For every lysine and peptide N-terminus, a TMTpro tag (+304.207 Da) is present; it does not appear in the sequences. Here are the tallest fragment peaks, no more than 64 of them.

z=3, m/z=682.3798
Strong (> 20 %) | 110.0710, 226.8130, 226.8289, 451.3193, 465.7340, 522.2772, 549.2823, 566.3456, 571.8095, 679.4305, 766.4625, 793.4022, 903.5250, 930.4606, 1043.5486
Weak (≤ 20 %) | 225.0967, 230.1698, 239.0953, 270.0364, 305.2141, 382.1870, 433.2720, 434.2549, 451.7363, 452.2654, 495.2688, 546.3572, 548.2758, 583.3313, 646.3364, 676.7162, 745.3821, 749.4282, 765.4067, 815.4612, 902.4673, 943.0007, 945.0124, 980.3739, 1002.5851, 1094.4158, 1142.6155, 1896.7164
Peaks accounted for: 451.3193 is y1; 566.3456 is y2; 679.4305 is y3; 766.4625 is y4; 903.5250 is y5; 452.2654 is y5++; 1002.5851 is y6; 434.2549 is b1; 549.2823 is b2; 646.3364 is b3; 793.4022 is b4; 930.4606 is b5; 465.7340 is b5++; 1043.5486 is b6; 522.2772 is b6++; 1142.6155 is b7; 571.8095 is b7++; 749.4282 is y4-NH3; 765.4067 is a4; 902.4673 is a5; 225.0967 is internal-HS; 382.1870 is internal-PFH; 495.2688 is internal-PFHI; 110.0710 is immonium H; 305.2141 is cleaved tag
Potential peptides:
1) EDPFHIVHSIDK - likely
2) EDPFHLVHSIDK - long shot
Precursor neutral mass: 2044.118 Da

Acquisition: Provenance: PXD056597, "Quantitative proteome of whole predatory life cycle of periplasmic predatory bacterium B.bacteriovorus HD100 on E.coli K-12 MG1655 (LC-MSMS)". In terms of species, the sample is from Bdellovibrio bacteriovorus HD100. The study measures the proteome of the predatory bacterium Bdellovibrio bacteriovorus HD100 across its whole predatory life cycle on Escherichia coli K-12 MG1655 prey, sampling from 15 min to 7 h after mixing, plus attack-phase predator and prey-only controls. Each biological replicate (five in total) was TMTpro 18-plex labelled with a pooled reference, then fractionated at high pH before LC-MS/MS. Experimental condition: strain: HD100 and K-12 MG1655; material: cell pellet; genotype: wild type; medium: Ca/HEPES buffer. The protein sample was treated with trypsin for digestion. The mass spectrometer was Orbitrap Fusion Lumos.